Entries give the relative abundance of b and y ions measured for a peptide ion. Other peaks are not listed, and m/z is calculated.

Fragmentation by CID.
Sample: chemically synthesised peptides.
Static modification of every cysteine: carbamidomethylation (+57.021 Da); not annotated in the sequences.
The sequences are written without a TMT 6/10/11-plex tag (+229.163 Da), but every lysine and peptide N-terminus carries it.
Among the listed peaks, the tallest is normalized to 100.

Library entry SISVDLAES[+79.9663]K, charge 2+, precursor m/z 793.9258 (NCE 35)
317.202, int 12 <b(1)>
376.276, int 69 <y(1)>
430.286, int 21 <b(2)>
486.236, int 3 <y(6)^2>
517.318, int 16 <b(3)>
535.770, int 3 <y(7)^2>
543.274, int 17 <y(2)>
579.286, int 4 <y(8)^2>
616.387, int 22 <b(4)>
672.317, int 7 <y(3)>
731.414, int 100 <b(5)>
743.354, int 29 <y(4)>
844.498, int 23 <b(6)>
856.438, int 40 <y(5)>
915.535, int 19 <b(7)>
971.465, int 16 <y(6)>
1044.578, int 23 <b(8)>
1157.565, int 10 <y(8)>
1211.576, int 13 <b(9)>

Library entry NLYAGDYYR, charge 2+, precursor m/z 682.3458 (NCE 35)
338.182, int 1 <y(2)>
344.213, int 13 <b(1)>
457.297, int 15 <b(2)>
501.246, int 96 <y(3)>
616.273, int 1 <y(4)>
620.361, int 19 <b(3)>
673.294, int 21 <y(5)>
691.398, int 7 <b(4)>
744.331, int 10 <y(6)>
748.419, int 4 <b(5)>
863.446, int 100 <b(6)>
907.394, int 18 <y(7)>
1020.479, int 9 <y(8)>
1026.509, int 17 <b(7)>
1189.573, int 7 <b(8)>

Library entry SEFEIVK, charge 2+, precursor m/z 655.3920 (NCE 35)
317.202, int 19 <b(1)>
359.239, int 5 <y(4)^2>
376.276, int 71 <y(1)>
446.245, int 59 <b(2)>
475.344, int 59 <y(2)>
497.295, int 8 <y(6)^2>
588.428, int 70 <y(3)>
593.313, int 35 <b(3)>
717.471, int 36 <y(4)>
722.356, int 100 <b(4)>
835.440, int 67 <b(5)>
864.539, int 66 <y(5)>
934.508, int 55 <b(6)>
993.582, int 26 <y(6)>

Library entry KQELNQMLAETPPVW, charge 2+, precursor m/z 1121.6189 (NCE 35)
401.218, int 3 <y(3)>
498.271, int 73 <y(4)>
587.428, int 3 <b(1)>
599.319, int 8 <y(5)>
665.881, int 23 <b(7)^2>
715.487, int 2 <b(2)>
722.423, int 33 <b(8)^2>
757.942, int 31 <b(9)^2>
799.398, int 1 <y(7)>
822.463, int 37 <b(10)^2>
844.529, int 4 <b(3)>
872.987, int 100 <b(11)^2>
912.483, int 6 <y(8)>
921.513, int 6 <b(12)^2>
957.613, int 4 <b(4)>
970.040, int 4 <b(13)^2>
1019.574, int 19 <b(14)^2>
1071.656, int 5 <b(5)>
1199.715, int 7 <b(6)>
1330.755, int 10 <b(7)>
1443.839, int 19 <b(8)>
1514.876, int 16 <b(9)>
1643.919, int 27 <b(10)>
1744.967, int 88 <b(11)>

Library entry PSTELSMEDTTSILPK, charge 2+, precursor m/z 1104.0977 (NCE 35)
376.276, int 16 <y(1)>
414.255, int 3 <b(2)>
473.328, int 100 <y(2)>
515.303, int 4 <b(3)>
586.413, int 26 <y(3)>
644.345, int 21 <b(4)>
699.497, int 6 <y(4)>
757.429, int 20 <b(5)>
786.529, int 8 <y(5)>
844.461, int 17 <b(6)>
887.576, int 7 <y(6)>
975.502, int 10 <b(7)>
988.624, int 32 <y(7)>
1219.571, int 45 <b(9)>
1232.694, int 6 <y(9)>
1320.619, int 6 <b(10)>
1363.734, int 5 <y(10)>
1421.667, int 8 <b(11)>
1450.766, int 10 <y(11)>
1508.699, int 7 <b(12)>
1563.850, int 5 <y(12)>
1621.783, int 13 <b(13)>
1692.893, int 2 <y(13)>
1734.867, int 51 <b(14)>
1793.940, int 1 <y(14)>
1831.920, int 1 <b(15)>

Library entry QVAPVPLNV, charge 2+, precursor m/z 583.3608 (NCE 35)
232.129, int 5 <y(2)>
345.213, int 1 <y(3)>
442.266, int 89 <y(4)>
457.297, int 2 <b(2)>
528.334, int 11 <b(3)>
638.387, int 9 <y(6)>
709.424, int 2 <y(7)>
724.456, int 100 <b(5)>
821.508, int 4 <b(6)>
934.592, int 10 <b(7)>

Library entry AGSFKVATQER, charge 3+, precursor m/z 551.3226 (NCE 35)
175.119, int 20 <y(1)>
301.207, int 5 <b(1)>
304.162, int 1 <y(2)>
358.229, int 2 <b(2)>
432.220, int 2 <y(3)>
445.261, int 4 <b(3)>
475.297, int 26 <b(5)^2>
524.831, int 46 <b(6)^2>
530.819, int 20 <y(7)^2>
533.268, int 8 <y(4)>
560.350, int 23 <b(7)^2>
592.329, int 3 <b(4)>
604.305, int 10 <y(5)>
610.874, int 21 <b(8)^2>
647.869, int 5 <y(9)^2>
674.903, int 21 <b(9)^2>
676.380, int 26 <y(10)^2>
703.373, int 7 <y(6)>
739.424, int 100 <b(10)^2>

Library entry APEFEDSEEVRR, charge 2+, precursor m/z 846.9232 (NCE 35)
301.207, int 10 <b(1)>
331.220, int 1 <y(2)>
430.288, int 8 <y(3)>
445.720, int 1 <y(7)^2>
527.303, int 9 <b(3)>
559.331, int 9 <y(4)>
583.775, int 4 <y(9)^2>
674.371, int 7 <b(4)>
688.374, int 5 <y(5)>
696.823, int 24 <y(11)^2>
759.867, int 25 <b(11)^2>
775.406, int 72 <y(6)>
803.414, int 32 <b(5)>
890.433, int 9 <y(7)>
918.441, int 100 <b(6)>
1005.473, int 4 <b(7)>
1019.475, int 3 <y(8)>
1134.515, int 15 <b(8)>
1166.544, int 7 <y(9)>
1263.558, int 14 <b(9)>
1362.626, int 4 <b(10)>
1392.639, int 11 <y(11)>
1518.727, int 53 <b(11)>

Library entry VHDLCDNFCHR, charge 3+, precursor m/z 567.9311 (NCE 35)
175.119, int 8 <y(1)>
233.652, int 17 <b(2)^2>
291.166, int 63 <b(3)^2>
310.142, int 6 <y(4)^2>
312.178, int 14 <y(2)>
329.239, int 17 <b(1)>
347.708, int 39 <b(4)^2>
367.164, int 26 <y(5)^2>
424.677, int 9 <y(6)^2>
427.723, int 31 <b(5)^2>
466.298, int 24 <b(2)>
472.209, int 44 <y(3)>
485.237, int 63 <b(6)^2>
504.692, int 37 <y(7)^2>
542.258, int 51 <b(7)^2>
561.234, int 40 <y(8)^2>
581.324, int 100 <b(3)>
615.792, int 30 <b(8)^2>
618.748, int 10 <y(9)^2>
619.277, int 36 <y(4)>
687.277, int 11 <y(10)^2>
694.409, int 50 <b(4)>
695.808, int 22 <b(9)^2>
733.320, int 39 <y(5)>
764.337, int 23 <b(10)^2>
848.347, int 51 <y(6)>
854.439, int 6 <b(5)>
969.466, int 16 <b(6)>
1008.377, int 30 <y(7)>
1083.509, int 2 <b(7)>
1121.462, int 3 <y(8)>
1230.578, int 1 <b(8)>
1390.608, int 1 <b(9)>

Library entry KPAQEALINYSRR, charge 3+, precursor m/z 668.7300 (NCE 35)
294.218, int 5 <b(1)^2>
378.263, int 1 <b(3)^2>
404.725, int 2 <y(6)^2>
418.252, int 1 <y(3)>
442.292, int 5 <b(4)^2>
496.785, int 27 <y(8)^2>
506.813, int 12 <b(5)^2>
542.332, int 25 <b(6)^2>
561.307, int 2 <y(9)^2>
581.315, int 3 <y(4)>
587.428, int 18 <b(1)>
598.874, int 20 <b(7)^2>
625.336, int 4 <y(10)^2>
655.416, int 12 <b(8)^2>
660.855, int 3 <y(11)^2>
695.358, int 4 <y(5)>
709.381, int 21 <y(12)^2>
712.437, int 13 <b(9)^2>
755.518, int 1 <b(3)>
793.969, int 4 <b(10)^2>
808.442, int 3 <y(6)>
837.485, int 8 <b(11)^2>
883.577, int 1 <b(4)>
915.536, int 100 <b(12)^2>
921.526, int 2 <y(7)>
992.564, int 3 <y(8)>
1012.619, int 8 <b(5)>
1083.656, int 2 <b(6)>
1196.740, int 2 <b(7)>
1309.824, int 2 <b(8)>
1417.755, int 1 <y(12)>
1673.963, int 1 <b(11)>

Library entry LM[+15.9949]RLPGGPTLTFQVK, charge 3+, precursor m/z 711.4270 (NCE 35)
323.699, int 13 <b(3)^2>
343.254, int 13 <b(1)>
375.739, int 9 <y(4)^2>
376.276, int 91 <y(1)>
380.241, int 4 <b(4)^2>
426.263, int 4 <y(5)^2>
457.278, int 4 <b(6)^2>
475.344, int 78 <y(2)>
485.789, int 4 <b(7)^2>
490.290, int 9 <b(2)>
533.329, int 4 <y(7)^2>
534.315, int 4 <b(8)^2>
581.855, int 4 <y(8)^2>
584.839, int 26 <b(9)^2>
603.403, int 83 <y(3)>
610.366, int 17 <y(9)^2>
638.877, int 9 <y(10)^2>
641.381, int 48 <b(10)^2>
646.391, int 22 <b(3)>
687.403, int 35 <y(11)^2>
691.905, int 100 <b(11)^2>
743.945, int 17 <y(12)^2>
750.471, int 83 <y(4)>
759.475, int 9 <b(4)>
765.439, int 48 <b(12)^2>
821.996, int 9 <y(13)^2>
829.469, int 100 <b(13)^2>
851.519, int 78 <y(5)>
856.528, int 13 <b(5)>
879.003, int 39 <b(14)^2>
895.513, int 26 <y(14)^2>
913.549, int 4 <b(6)>
964.603, int 22 <y(6)>
970.571, int 4 <b(7)>
1162.703, int 4 <y(8)>
1373.799, int 13 <y(11)>

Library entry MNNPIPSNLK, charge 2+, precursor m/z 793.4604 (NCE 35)
361.211, int 17 <b(1)>
376.276, int 37 <y(1)>
394.247, int 2 <y(5)^2>
475.254, int 29 <b(2)>
489.360, int 18 <y(2)>
589.297, int 100 <b(3)>
603.403, int 15 <y(3)>
686.349, int 60 <b(4)>
690.435, int 11 <y(4)>
787.488, int 100 <y(5)>
799.433, int 62 <b(5)>
896.486, int 2 <b(6)>
900.572, int 11 <y(6)>
983.518, int 5 <b(7)>
997.624, int 89 <y(7)>
1097.561, int 9 <b(8)>
1111.667, int 16 <y(8)>
1210.645, int 15 <b(9)>
1225.710, int 19 <y(9)>

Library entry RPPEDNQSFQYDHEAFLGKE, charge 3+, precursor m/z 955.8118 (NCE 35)
386.271, int 10 <b(1)>
412.727, int 6 <b(5)^2>
469.748, int 1 <b(6)^2>
505.318, int 3 <y(2)>
533.778, int 2 <b(7)^2>
562.340, int 23 <y(3)>
577.294, int 2 <b(8)^2>
580.377, int 5 <b(3)>
637.833, int 1 <y(9)^2>
650.828, int 4 <b(9)^2>
675.424, int 24 <y(4)>
709.419, int 4 <b(4)>
714.857, int 11 <b(10)^2>
719.364, int 4 <y(10)^2>
783.393, int 4 <y(11)^2>
796.389, int 3 <b(11)^2>
822.492, int 27 <y(5)>
824.446, int 35 <b(5)>
853.902, int 100 <b(12)^2>
856.928, int 5 <y(12)^2>
893.529, int 39 <y(6)>
900.444, int 10 <y(13)^2>
922.432, int 23 <b(13)^2>
938.489, int 4 <b(6)>
964.473, int 3 <y(14)^2>
986.953, int 34 <b(14)^2>
1021.495, int 29 <y(15)^2>
1022.572, int 52 <y(7)>
1066.548, int 4 <b(7)>
1079.008, int 4 <y(16)^2>
1096.006, int 27 <b(16)^2>
1143.529, int 2 <y(17)^2>
1152.548, int 20 <b(17)^2>
1153.580, int 7 <b(8)>
1159.631, int 33 <y(8)>
1181.058, int 5 <b(18)^2>
1240.582, int 27 <y(19)^2>
1274.658, int 6 <y(9)>
1300.648, int 5 <b(9)>
1428.707, int 4 <b(10)>
1437.721, int 3 <y(10)>
1565.780, int 2 <y(11)>
1591.770, int 2 <b(11)>
1706.797, int 10 <b(12)>